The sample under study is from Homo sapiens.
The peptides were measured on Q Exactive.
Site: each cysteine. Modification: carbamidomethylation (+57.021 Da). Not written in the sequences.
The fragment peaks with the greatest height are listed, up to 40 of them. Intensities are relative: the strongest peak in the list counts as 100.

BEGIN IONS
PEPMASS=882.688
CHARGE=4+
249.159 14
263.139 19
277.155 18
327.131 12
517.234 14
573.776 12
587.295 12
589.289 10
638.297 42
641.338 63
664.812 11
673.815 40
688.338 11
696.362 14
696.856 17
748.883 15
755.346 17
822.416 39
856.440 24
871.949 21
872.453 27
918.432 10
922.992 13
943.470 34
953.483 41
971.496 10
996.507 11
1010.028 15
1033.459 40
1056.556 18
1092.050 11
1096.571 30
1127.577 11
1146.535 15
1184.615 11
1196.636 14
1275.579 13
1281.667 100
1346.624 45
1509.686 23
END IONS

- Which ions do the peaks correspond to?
    249.159 internal YI-CO
  263.139 internal YV
  277.155 internal YI
  517.234 b9++
  573.776 b10++
  587.295 b5
  638.297 b11++
  641.338 y12++
  664.812 b12-H2O++
  673.815 b12++
  688.338 b6
  696.362 y13-H2O++
  696.856 y13-NH3++
  748.883 y14++
  755.346 b13++
  822.416 y15++
  856.440 y7
  871.949 y16++
  872.453 y16++ M+1
  918.432 b8
  943.470 y8
  953.483 y17++
  1010.028 y18++
  1033.459 b9
  1056.556 y9
  1146.535 b10
  1184.615 y11
  1275.579 b11
  1281.667 y12
  1346.624 b12
  1509.686 b13

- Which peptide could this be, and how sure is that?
  KGCQLTTEDLEAYIYVFSQPGALSGPINHYR (99%)

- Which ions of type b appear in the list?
  b5, b6, b8, b9, b10, b11, b12 and b13.